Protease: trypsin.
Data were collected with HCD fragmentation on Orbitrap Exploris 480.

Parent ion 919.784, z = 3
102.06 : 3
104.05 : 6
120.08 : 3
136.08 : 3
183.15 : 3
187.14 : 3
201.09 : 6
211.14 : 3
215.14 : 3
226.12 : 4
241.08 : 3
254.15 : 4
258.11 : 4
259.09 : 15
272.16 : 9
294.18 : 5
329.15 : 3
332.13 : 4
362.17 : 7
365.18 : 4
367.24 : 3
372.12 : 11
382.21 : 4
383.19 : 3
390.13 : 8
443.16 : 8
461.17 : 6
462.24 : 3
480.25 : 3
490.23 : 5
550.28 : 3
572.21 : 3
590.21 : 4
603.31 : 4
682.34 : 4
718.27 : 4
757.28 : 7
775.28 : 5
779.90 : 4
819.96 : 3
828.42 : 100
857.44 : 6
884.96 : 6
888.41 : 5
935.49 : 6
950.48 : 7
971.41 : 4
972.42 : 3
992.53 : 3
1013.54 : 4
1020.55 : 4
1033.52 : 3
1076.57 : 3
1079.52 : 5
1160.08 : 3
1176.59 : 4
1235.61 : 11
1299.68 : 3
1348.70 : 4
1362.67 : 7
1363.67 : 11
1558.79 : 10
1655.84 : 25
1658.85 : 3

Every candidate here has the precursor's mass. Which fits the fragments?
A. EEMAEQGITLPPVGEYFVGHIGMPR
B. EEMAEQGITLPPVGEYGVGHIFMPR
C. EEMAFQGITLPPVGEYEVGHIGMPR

EEMAEQGITLPPVGEYGVGHIFMPR, option B. Matched b and y fragment ions: 16 for A, 18 for B and 3 for C.

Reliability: very high, 99%
Assigned peaks: y4 (550.28), y7 (857.44), y9 (1013.54), y10 (1176.59), y12 (1362.67), y14 (1558.79), y14^2 (779.90), y15 (1655.84), y15^2 (828.42), y16^2 (884.96), y17^2 (935.49), y19^2 (1020.55), b2 (259.09), b3 (390.13), b4 (461.17), b5 (590.21), b6 (718.27), b7 (775.28), b2-H2O (241.08), b3-H2O (372.12), b4-H2O (443.16), b5-H2O (572.21), b7-H2O (757.28), b9-H2O (971.41), a1 (102.06), int. LP-CO (183.15), int. IT-CO (187.14), int. AE (201.09), int. LP (211.14), int. IT (215.14), int. PVG (254.15), int. EQ (258.11), int. PPV (294.18), int. AEQ (329.15), int. EMA (332.13), int. PVGE (383.19), int. PPVGE (480.25), imm(M) (104.05), imm(F) (120.08), imm(Y) (136.08), y12+i (1363.67)